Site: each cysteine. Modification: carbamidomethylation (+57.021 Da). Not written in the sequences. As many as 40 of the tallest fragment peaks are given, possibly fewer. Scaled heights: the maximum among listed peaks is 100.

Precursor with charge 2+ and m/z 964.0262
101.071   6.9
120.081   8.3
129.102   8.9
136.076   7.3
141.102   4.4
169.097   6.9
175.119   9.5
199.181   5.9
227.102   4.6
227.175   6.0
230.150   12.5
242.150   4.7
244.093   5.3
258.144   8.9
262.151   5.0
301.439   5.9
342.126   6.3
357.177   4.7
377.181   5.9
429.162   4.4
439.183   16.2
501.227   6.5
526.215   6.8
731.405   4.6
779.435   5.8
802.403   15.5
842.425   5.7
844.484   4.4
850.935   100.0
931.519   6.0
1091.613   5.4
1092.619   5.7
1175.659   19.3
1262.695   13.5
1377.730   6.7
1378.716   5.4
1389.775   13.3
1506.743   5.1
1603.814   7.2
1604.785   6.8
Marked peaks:
101.071 → Imm-Q
136.076 → Imm-Y
175.119 → y1
199.181 → a2
227.102 → internal PE
227.175 → b2
262.151 → y2
342.126 → internal PED
429.162 → internal PEDS
439.183 → internal PPED
526.215 → internal PPEDS
779.435 → y6
802.403 → y13++
842.425 → y14-NH3++
850.935 → y14++
1175.659 → y9
1262.695 → y10
1377.730 → y11
1506.743 → y12
1603.814 → y13
First choice: LLPPEDSPLWQYLLSR - 90%
Molecular formula: C91H139N21O25
Calculated mass: 1926.0251 Da
Precursor mass error: +6.6 ppm
Share of listed intensity explained: 66%
From protein: Catechol-O-methyltransferase domain containing 1 (COMTD1, A0A9L0RNK8)
Protein positions: 46-61
Species: Equus caballus

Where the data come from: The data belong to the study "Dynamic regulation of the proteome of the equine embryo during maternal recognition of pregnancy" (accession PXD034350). The biological source of the sample is Equus caballus. The sample: material: embryo (conceptus). Peptides were generated by digestion with trypsin. Recorded with HCD fragmentation (instrument: Q Exactive HF).